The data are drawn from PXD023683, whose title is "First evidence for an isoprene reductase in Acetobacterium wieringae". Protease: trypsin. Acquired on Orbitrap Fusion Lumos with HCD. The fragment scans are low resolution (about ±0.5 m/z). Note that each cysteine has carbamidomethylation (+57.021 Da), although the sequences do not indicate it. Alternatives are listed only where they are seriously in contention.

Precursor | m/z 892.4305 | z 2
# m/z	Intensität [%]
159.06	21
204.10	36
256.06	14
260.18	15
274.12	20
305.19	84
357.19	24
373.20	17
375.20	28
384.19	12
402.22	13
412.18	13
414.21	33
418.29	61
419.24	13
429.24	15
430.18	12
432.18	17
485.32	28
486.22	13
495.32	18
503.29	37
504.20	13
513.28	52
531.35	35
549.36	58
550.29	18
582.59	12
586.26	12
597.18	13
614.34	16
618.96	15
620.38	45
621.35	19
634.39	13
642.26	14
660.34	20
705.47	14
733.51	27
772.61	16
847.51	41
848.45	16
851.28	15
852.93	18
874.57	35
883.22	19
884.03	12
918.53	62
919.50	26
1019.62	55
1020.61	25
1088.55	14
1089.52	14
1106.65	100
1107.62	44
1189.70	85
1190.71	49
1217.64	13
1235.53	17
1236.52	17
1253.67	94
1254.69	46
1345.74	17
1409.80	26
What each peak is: 1106.65 y_11; 1253.67 y_12; 305.19 y_3; 918.53 y_9; 418.29 y_4; 549.36 y_5; 1019.62 y_10; 513.28 b_6-H2O; 1254.69 y_12 isotope; 620.38 y_6; 1107.62 y_11 isotope; 847.51 y_8; 503.29 a_6; 204.10 y_2; 531.35 b_6; 414.21 b_5-H2O; 375.20 b_4; 733.51 y_7; 919.50 y_9 isotope; 1409.80 y_14; 1020.61 y_10 isotope; 357.19 b_4-H2O; 159.06 b_2; 660.34 b_7-H2O; 621.35 y_6 isotope; 550.29 y_5 isotope; 1235.53 b_13; 432.18 b_5; 1236.52 b_13 isotope; 848.45 y_8 isotope; 260.18 b_3; 705.47 y_14++; 1217.64 b_13-H2O; 419.24 y_4 isotope
Peptide call: TGTDGVM(+15.99)STANLAMLTGK, 0.99
Formula: C72H126N20O28S2; Calculated mass: 1782.8492 Da; Intensity explained: 68%; Bond coverage: 15 of 17; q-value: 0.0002